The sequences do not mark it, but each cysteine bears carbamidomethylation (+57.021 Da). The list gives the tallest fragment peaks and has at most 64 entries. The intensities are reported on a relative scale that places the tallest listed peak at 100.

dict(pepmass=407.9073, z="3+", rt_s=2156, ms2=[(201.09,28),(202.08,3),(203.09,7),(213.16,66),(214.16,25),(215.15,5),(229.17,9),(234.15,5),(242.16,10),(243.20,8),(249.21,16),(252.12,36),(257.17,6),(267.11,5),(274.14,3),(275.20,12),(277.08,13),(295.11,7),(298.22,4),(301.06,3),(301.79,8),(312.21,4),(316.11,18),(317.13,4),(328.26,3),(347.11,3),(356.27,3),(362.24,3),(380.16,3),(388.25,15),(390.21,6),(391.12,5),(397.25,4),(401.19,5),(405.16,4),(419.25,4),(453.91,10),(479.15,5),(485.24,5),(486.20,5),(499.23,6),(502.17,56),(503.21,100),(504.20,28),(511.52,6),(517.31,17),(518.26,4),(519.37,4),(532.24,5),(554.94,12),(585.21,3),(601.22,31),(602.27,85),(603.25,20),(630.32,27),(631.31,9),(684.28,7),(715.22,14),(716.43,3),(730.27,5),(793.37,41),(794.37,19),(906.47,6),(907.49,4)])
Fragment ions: 275.20 [y2+ +KK], 388.25 [y3+ +L], 517.31 [y4+ +E], 630.32 [y5+ +L], 793.37 [y6+ +Y], 397.25 [y6++], 906.47 [y7+ +I], 453.91 [y7++], 554.94 [y9++ +SD], 201.09 [b2+ +LS], 316.11 [b3+ +D], 257.17 [y2-H2O+], 518.26 [y4+ isotope], 631.31 [y5+ isotope], 794.37 [y6+ isotope], 907.49 [y7+ isotope]
Ranking:
#1 LSDIYLELKK: secure
Precursor mass error: -1.3 ppm
Intensity explained: 26%
Backbone bonds with an ion: 8 of 9
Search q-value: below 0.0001
Organism: Bacillus subtilis
Precursor neutral mass: 1220.700 Da
Residues the ladder does not order: none

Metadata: The sample analysed here came from Bacillus subtilis subsp. subtilis NCIB 3610 = ATCC 6051 = DSM 10. Conditions of this sample: strain: NCIB 3610; material: pellicle biofilm cells; time: 28 h. Cleaved with trypsin. Peptides were fragmented with HCD. Fragment masses are of low resolution, good to about 0.5 m/z.